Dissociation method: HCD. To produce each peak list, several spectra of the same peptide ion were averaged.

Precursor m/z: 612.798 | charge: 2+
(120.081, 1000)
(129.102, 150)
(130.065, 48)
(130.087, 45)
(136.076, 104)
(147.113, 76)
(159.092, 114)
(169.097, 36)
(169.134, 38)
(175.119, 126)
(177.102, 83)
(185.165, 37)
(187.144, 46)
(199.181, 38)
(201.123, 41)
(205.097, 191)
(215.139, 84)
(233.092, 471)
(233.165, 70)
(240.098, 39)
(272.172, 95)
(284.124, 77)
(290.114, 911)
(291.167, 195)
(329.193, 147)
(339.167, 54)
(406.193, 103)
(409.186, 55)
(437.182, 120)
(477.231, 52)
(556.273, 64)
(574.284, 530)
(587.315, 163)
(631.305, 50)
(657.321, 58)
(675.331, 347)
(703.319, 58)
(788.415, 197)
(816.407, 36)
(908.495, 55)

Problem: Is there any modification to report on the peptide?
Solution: The answer is yes: formylation on the N-terminus.

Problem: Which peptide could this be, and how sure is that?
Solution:
1) [Formyl]-GFGFITPADGSK 99%

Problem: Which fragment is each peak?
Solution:
120.081 → imm. F
129.102 → y1-H2O+
130.087 → y1-NH3+
147.113 → y1+
169.097 → internal-PA
187.144 → internal-IT-CO
205.097 → a2+
215.139 → internal-IT
233.092 → b2+
284.124 → internal-PAD
290.114 → b3+
291.167 → y3+
406.193 → y4+
409.186 → a4+
437.182 → b4+
477.231 → y5+
556.273 → y6-H2O+
574.284 → y6+
657.321 → y7-H2O+
675.331 → y7+
788.415 → y8+

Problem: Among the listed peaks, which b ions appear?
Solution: b2, b3 and b4.

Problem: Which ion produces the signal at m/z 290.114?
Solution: You are looking at b3+ at m/z 290.114, which corresponds to the first 3 residues (GFG), charge 1+.

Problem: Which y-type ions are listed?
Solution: y1, y3, y4, y5, y6, y7 and y8.

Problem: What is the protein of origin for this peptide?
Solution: Cold shock-like protein CspC (cspC, P0A9Y6), residues 16 to 27.